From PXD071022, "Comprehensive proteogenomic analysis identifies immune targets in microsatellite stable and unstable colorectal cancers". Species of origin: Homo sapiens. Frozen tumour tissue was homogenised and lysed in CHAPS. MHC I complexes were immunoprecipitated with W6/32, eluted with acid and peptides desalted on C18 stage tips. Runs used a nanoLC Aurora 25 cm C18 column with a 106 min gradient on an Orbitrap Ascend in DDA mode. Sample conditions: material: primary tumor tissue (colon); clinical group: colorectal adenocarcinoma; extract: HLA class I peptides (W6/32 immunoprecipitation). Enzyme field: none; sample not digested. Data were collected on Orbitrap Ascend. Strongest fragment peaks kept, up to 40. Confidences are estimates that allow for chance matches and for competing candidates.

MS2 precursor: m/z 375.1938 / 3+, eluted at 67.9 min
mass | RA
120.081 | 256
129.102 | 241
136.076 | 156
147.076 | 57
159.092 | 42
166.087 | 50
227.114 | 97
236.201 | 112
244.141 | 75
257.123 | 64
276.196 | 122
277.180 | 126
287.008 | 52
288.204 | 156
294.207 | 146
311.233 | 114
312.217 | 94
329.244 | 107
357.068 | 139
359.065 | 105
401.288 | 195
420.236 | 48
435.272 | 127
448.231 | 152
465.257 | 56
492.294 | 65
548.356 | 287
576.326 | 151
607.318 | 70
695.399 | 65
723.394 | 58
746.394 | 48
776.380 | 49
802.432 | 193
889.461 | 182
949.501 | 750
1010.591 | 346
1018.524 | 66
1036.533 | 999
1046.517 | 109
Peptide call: SSWRDGRLF (0.99)
Modifications: none; Chemical formula: C50H74N16O14; Monoisotopic mass: 1122.5570 Da; Precursor mass error: +2.2 ppm; Matched intensity: 40%; Bond coverage: 6 of 8; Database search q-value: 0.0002; Species: Homo sapiens; Observed mass: 1122.560 Da; Order not shown by the fragments: W3-R4, R7-L8
Ions assigned: imm F 120.081 | a2 147.076 | imm W 159.092 | y1 166.087 | y3 435.272 | y4 492.294 | y5 607.318 | y6-17 746.394 | y7 949.501 | y8-18 1018.524 | y8 1036.533